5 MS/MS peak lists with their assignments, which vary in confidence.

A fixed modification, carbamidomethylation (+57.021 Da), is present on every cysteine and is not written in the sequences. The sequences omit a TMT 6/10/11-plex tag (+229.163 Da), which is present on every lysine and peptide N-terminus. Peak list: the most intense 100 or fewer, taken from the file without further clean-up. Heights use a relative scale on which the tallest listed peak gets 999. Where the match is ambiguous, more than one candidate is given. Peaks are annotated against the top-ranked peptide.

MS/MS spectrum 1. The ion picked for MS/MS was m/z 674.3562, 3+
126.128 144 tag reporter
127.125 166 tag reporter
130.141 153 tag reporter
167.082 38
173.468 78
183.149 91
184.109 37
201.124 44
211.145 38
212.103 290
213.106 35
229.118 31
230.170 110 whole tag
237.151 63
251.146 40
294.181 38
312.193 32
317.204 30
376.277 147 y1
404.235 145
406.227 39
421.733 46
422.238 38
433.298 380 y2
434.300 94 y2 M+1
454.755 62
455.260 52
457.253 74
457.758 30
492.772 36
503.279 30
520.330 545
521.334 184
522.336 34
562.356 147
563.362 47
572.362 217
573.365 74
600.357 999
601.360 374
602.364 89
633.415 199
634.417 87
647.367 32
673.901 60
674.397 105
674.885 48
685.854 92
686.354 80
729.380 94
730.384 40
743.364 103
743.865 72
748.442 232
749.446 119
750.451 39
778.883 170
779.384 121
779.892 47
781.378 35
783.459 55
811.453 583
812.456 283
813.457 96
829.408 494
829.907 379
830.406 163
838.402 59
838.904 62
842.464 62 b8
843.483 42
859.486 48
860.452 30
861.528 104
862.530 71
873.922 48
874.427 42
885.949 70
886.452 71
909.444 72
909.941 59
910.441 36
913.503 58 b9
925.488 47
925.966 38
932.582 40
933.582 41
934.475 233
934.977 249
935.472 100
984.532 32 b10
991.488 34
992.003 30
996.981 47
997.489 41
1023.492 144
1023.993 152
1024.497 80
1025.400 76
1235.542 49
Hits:
- EAAGAAAAAASCGVEAGK isolated at M+1 [65%]
Precursor neutral mass: 2020.047 Da (M+1 peak)

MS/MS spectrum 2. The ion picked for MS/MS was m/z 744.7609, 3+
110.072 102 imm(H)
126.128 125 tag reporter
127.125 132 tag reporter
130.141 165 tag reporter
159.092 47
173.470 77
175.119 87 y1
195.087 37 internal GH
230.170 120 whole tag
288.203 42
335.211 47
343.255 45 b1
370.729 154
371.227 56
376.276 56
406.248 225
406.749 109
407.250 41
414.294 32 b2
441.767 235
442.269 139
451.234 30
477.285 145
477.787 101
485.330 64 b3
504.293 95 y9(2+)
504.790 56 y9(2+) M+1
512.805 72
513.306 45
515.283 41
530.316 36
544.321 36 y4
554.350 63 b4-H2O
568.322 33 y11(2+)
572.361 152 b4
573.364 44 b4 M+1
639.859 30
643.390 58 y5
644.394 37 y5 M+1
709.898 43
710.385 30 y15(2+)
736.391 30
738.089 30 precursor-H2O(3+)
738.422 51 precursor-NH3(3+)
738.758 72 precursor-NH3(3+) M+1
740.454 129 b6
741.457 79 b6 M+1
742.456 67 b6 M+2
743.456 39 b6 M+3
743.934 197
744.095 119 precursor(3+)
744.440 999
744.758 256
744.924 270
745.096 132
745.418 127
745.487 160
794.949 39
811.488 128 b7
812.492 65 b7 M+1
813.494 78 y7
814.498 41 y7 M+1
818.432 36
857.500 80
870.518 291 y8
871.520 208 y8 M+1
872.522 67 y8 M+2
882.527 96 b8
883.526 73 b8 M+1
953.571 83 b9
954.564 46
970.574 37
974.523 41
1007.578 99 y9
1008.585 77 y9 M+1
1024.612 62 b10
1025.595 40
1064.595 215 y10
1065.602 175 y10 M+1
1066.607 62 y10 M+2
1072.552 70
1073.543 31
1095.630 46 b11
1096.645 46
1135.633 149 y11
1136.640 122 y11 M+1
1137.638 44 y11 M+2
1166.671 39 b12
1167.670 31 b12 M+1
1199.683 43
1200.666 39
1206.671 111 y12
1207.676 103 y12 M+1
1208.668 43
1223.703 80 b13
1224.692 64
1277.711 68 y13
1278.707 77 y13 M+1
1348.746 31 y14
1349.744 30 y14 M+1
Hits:
- LAASPAAAAAAAGHGAVVQLQR isolated at M+2 [99%]
Molecular formula: C94[13C]4H165N30[15N]O28 | Matched intensity: 51% | Precursor neutral mass: 2231.261 Da (M+2 peak)

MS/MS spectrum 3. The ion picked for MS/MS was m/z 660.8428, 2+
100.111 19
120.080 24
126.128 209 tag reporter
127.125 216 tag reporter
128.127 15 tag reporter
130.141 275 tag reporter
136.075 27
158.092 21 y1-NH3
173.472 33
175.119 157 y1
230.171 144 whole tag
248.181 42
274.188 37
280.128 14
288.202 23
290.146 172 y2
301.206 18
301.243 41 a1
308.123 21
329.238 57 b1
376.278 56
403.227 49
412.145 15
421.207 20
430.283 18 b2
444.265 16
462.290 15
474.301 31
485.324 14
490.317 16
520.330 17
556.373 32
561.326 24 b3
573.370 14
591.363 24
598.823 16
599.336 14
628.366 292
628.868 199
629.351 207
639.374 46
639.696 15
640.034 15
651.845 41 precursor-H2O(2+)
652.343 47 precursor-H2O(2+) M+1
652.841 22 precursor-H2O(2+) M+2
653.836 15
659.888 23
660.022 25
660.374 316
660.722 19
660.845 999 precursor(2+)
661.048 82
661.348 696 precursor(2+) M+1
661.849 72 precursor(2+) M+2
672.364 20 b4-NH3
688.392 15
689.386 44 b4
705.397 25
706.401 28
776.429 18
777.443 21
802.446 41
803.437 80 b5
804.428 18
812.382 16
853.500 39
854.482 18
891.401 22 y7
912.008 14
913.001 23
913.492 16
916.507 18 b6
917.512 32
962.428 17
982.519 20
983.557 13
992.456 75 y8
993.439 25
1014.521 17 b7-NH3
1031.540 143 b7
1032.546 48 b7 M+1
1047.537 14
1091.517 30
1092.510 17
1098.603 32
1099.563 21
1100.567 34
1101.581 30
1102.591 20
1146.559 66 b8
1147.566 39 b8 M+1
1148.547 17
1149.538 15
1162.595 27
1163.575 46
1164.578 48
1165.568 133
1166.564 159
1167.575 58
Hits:
- VTMQNLN(deam)DR [99%]
Molecular formula: C51[13C]4H94N15[15N]O19S | Matched intensity: 56% | Precursor neutral mass: 1319.671 Da

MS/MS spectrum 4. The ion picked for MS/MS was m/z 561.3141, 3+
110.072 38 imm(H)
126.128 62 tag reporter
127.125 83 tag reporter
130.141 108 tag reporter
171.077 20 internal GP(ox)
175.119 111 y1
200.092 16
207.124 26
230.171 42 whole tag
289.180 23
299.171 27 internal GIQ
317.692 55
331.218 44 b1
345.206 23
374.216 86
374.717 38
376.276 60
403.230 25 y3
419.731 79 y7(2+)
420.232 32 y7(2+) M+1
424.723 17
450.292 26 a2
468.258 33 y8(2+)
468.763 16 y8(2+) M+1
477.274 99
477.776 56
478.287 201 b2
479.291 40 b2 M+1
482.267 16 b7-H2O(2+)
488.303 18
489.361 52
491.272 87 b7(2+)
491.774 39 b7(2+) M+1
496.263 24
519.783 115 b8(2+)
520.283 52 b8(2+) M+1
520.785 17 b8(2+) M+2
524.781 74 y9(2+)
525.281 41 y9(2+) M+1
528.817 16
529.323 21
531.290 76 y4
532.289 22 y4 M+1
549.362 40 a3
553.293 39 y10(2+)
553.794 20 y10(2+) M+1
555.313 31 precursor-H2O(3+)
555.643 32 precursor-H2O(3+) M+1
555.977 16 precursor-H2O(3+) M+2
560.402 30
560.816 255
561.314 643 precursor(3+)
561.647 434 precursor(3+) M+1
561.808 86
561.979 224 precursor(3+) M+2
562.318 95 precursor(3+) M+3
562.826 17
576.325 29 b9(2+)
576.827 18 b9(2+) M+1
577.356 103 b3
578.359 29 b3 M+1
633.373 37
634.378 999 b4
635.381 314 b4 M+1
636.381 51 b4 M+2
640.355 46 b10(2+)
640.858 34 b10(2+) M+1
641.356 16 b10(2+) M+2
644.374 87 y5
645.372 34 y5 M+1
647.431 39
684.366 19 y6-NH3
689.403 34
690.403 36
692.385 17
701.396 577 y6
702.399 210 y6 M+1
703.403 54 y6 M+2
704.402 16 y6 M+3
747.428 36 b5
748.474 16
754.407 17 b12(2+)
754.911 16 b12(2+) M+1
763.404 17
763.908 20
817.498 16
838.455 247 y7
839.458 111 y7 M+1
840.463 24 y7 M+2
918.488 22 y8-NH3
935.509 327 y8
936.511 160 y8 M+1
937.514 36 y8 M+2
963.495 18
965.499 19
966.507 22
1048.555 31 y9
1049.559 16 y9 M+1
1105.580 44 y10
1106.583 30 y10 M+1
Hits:
- TFVGP(ox)PHGIQVER [90%]
Molecular formula: C73[13C]4H121N20[15N]O21 | Matched intensity: 84% | Precursor neutral mass: 1680.920 Da

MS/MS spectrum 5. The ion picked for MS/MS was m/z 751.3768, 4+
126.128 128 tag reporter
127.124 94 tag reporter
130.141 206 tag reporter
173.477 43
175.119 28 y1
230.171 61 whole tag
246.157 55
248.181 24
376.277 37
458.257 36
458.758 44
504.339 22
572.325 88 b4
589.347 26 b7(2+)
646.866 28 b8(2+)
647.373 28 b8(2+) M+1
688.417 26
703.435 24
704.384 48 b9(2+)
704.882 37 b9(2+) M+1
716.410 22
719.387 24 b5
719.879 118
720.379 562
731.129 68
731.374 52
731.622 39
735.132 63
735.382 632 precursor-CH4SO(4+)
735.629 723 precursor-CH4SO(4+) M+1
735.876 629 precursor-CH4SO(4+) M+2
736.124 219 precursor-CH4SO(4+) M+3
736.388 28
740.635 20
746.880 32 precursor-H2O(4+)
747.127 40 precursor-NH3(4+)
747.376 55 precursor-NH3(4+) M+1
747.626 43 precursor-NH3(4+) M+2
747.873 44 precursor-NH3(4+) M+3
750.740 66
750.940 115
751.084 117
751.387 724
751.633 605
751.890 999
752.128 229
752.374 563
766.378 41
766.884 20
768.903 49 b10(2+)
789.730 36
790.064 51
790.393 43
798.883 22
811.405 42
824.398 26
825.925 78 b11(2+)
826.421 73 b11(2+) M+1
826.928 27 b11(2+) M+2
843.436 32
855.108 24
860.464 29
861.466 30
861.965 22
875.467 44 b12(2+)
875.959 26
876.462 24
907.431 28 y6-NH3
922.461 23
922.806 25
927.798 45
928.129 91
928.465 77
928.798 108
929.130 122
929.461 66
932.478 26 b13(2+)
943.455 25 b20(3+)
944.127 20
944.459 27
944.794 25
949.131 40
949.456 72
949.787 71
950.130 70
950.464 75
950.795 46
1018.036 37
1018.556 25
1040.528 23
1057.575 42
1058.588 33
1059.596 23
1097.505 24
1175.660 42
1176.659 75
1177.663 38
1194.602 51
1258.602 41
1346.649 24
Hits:
- GGLDFTKDDENVNSQPFM(ox)RW(ox)R [15%]
- GGLDFTKDDENVNSQP(ox)FM(ox)RWR [15%]
- GGLDFTKDDENVNSQP(ox)FMRW(ox)R [5%]
Precursor neutral mass: 3001.478 Da

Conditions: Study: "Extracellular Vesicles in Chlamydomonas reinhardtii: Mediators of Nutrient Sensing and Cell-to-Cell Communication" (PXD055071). Organism of origin: Chlamydomonas reinhardtii. Protein cleavage by trypsin. Run on Orbitrap Fusion, fragmented with HCD.